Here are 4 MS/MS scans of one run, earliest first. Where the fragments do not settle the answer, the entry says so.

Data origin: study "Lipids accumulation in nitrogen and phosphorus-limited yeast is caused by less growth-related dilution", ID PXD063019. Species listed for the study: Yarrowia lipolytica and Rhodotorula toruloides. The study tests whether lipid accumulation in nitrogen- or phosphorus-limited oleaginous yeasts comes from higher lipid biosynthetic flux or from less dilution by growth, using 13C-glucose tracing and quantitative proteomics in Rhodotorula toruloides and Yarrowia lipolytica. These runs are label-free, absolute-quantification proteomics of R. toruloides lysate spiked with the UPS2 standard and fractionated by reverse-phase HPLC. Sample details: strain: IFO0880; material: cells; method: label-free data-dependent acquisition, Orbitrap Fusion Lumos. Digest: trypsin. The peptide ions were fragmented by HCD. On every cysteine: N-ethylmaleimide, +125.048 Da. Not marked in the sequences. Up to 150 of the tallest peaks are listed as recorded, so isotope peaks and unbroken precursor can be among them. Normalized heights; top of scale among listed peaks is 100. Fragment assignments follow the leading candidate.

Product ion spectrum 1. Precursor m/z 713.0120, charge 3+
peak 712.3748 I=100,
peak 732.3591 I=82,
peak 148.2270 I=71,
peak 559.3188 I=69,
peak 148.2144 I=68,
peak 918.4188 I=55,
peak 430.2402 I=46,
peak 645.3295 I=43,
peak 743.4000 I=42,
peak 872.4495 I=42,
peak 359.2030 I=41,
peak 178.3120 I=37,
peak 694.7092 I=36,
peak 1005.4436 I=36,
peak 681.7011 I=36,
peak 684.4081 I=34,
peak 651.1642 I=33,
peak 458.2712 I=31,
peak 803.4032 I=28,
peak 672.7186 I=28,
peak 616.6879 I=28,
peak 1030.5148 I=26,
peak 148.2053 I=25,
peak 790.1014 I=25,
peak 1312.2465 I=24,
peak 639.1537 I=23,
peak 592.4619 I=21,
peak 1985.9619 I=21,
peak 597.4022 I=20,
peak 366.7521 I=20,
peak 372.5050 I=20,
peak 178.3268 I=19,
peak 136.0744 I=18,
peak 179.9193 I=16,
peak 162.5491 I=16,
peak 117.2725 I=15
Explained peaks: 359.2030 = y3 +PSR | 430.2402 = y4 +A | 645.3295 = y6 +SQ | 732.3591 = y7 +S | 803.4032 = y8 +A | 918.4188 = y9 +D | 1005.4436 = y10 +S | 458.2712 = b4 | 559.3188 = b5 +T | 743.4000 = b7 +PS | 872.4495 = b8 +E | 1030.5148 = b10 +TG
Ranked matches:
1) RSTITPSETGTSDASSQAPSR with an M+1 precursor: 0.99
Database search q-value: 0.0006

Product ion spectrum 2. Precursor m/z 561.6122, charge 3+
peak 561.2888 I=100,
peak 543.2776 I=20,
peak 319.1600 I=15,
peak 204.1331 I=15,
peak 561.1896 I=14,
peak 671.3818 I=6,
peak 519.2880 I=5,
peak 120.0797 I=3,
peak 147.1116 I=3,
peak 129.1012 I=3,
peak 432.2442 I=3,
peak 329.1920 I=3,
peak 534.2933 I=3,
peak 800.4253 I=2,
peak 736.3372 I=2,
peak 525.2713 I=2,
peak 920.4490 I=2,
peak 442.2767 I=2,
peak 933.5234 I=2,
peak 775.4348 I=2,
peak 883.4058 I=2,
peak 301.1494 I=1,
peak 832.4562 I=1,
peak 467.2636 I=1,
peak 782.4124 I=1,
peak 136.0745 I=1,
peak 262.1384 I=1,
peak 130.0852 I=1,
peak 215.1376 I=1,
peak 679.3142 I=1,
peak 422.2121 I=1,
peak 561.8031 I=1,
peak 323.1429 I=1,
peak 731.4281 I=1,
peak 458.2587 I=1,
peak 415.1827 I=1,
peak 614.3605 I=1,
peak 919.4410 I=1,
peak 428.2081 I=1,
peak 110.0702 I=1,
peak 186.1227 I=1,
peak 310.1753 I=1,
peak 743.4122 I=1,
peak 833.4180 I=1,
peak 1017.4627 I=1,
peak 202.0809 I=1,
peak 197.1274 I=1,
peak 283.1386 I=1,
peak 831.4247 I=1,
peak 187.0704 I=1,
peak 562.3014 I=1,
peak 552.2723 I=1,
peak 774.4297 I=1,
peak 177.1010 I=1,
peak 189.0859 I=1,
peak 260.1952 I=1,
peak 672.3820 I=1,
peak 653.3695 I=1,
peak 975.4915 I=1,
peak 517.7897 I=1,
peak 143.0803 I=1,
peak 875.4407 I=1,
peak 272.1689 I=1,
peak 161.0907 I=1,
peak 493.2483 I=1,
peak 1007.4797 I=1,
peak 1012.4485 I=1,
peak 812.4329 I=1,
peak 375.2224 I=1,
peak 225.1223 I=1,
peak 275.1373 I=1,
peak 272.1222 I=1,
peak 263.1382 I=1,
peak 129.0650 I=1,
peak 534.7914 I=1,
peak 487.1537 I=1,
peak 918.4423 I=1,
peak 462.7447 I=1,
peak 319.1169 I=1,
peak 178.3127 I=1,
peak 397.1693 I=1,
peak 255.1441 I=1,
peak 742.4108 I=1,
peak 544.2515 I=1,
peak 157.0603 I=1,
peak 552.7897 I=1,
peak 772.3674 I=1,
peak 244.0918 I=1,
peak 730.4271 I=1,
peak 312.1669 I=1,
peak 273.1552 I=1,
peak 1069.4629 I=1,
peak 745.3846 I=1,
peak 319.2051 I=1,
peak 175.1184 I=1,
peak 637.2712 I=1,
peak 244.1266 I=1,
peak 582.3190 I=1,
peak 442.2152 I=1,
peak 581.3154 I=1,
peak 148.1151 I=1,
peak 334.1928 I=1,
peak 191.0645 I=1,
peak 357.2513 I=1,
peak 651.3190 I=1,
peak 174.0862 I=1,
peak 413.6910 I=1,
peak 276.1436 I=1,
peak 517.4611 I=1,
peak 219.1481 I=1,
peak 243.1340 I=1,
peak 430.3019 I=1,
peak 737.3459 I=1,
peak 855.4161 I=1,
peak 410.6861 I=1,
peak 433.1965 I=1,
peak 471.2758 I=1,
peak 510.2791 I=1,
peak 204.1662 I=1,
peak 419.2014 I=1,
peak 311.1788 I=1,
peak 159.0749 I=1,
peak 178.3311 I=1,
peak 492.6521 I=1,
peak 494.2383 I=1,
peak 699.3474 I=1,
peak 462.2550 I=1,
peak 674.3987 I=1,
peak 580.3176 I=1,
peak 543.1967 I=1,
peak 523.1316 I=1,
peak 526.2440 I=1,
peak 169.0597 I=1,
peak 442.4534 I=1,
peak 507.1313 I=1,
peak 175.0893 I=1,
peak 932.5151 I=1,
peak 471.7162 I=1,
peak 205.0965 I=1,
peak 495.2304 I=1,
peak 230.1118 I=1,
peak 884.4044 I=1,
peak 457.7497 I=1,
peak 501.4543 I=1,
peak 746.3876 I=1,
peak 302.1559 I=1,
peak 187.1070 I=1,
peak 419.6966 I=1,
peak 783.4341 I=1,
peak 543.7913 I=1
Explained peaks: 175.1184 = y1 +R | 272.1689 = y2 +P | 329.1920 = y3 +G | 442.2767 = y4 +L | 614.3605 = y6 +AT | 671.3818 = y7 +G | 800.4253 = y8 +E | 323.1429 = b3 +GQH | 422.2121 = b4 +V | 493.2483 = b5 +A | 679.3142 = b7 +GE | 736.3372 = b8 +G | 883.4058 = b9 +F | 1012.4485 = b10 +E | 1069.4629 = b11 +G | 255.1441 = y2-17 | 312.1669 = y3-17 | 653.3695 = y7-18 | 782.4124 = y8-18 | 494.2383 = y10-17^2+ | 169.0597 = b2-17 | 433.1965 = b9-18^2+ | 651.3190 = a7 | 230.1118 = int(GAT) | 244.0918 = int(GEG) | 110.0702 = Imm-H | 120.0797 = Imm-F | 672.3820 = y7 iso1 | 737.3459 = b8 iso1 | 884.4044 = b9 iso1
Ranked matches:
1) GQHVAGEGFEGATLGPR: 0.99
Precursor error: -1.5 ppm
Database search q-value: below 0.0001

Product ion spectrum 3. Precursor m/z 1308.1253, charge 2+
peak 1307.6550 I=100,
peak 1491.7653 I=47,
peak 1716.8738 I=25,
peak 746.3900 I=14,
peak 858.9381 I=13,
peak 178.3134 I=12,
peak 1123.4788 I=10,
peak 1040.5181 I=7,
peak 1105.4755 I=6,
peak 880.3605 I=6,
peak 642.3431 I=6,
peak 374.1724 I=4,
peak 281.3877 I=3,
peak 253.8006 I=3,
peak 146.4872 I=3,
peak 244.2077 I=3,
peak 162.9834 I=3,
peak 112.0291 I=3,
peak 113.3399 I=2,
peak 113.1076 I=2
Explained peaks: 642.3431 = y6 | 1040.5181 = y10 | 1491.7653 = y15 | 746.3900 = y15^2+ | 1716.8738 = y18 +PGA | 858.9381 = y18^2+ | 374.1724 = b3 +EML | 1123.4788 = b10 | 880.3605 = b7-18 | 1105.4755 = b10-18
Ranked matches:
1) EMLMYTEPGAPPVASPAETPVDSPK with an M+1 precursor: 0.60

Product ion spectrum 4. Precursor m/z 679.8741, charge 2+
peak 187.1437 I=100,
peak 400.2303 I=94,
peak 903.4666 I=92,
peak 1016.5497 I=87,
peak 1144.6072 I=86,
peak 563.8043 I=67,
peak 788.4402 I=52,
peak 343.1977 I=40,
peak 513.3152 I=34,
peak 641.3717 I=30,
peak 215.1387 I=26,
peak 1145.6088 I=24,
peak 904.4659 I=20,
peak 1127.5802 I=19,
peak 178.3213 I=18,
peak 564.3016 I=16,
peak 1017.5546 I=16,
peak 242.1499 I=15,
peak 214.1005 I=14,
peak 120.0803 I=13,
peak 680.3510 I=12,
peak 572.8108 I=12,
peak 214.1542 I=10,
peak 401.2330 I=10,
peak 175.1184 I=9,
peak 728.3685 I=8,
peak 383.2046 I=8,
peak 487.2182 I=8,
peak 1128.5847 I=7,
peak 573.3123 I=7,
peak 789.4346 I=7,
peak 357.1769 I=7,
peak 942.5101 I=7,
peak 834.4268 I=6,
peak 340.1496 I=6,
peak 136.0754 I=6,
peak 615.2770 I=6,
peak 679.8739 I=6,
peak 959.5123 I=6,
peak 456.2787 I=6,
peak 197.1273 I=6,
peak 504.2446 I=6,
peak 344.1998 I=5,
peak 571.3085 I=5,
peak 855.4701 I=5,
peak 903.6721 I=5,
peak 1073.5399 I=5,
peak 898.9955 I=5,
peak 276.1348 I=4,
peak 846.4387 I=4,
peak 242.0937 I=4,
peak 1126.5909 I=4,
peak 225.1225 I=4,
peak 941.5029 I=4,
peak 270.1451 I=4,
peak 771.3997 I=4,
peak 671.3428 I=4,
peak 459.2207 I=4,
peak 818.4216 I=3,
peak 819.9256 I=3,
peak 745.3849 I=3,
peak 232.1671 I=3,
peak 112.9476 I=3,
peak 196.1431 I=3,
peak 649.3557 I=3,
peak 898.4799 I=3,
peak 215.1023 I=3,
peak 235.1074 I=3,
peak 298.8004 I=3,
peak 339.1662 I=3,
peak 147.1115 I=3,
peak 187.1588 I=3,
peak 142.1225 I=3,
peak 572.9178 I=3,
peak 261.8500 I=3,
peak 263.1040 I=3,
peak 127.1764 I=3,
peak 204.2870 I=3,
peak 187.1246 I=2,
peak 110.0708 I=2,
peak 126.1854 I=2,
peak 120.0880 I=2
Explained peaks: 175.1184 = y1 +R | 400.2303 = y3 +PQ | 513.3152 = y4 +L | 641.3717 = y5 +Q | 788.4402 = y6 +F | 903.4666 = y7 +D | 1016.5497 = y8 +L | 1144.6072 = y9 +Q | 572.8108 = y9^2+ | 215.1387 = b2 +TI | 343.1977 = b3 +Q | 456.2787 = b4 +L | 571.3085 = b5 +D | 846.4387 = b7 +FQ | 959.5123 = b8 +L | 383.2046 = y3-17 | 1126.5909 = y9-18 | 1127.5802 = y9-17 | 563.8043 = y9-18^2+ | 197.1273 = b2-18 | 941.5029 = b8-18 | 187.1437 = a2 | 679.8739 = precursor^2+ | 214.1542 = int(IQ-28) | 235.1074 = int(DF-28) | 242.1499 = int(IQ) | 263.1040 = int(DF) | 276.1348 = int(FQ) | 357.1769 = int(QLD) | 504.2446 = int(QLDF) | 120.0803 = Imm-F | 344.1998 = b3 iso1 | 401.2330 = y3 iso1 | 564.3016 = y9-18^2+ iso1 | 573.3123 = y9^2+ iso1 | 904.4659 = y7 iso1 | 1017.5546 = y8 iso1 | 1128.5847 = y9-17 iso1 | 1145.6088 = y9 iso1
Ranked matches:
1) TIQLDFQLPQR: 0.99
Precursor error: -1.3 ppm
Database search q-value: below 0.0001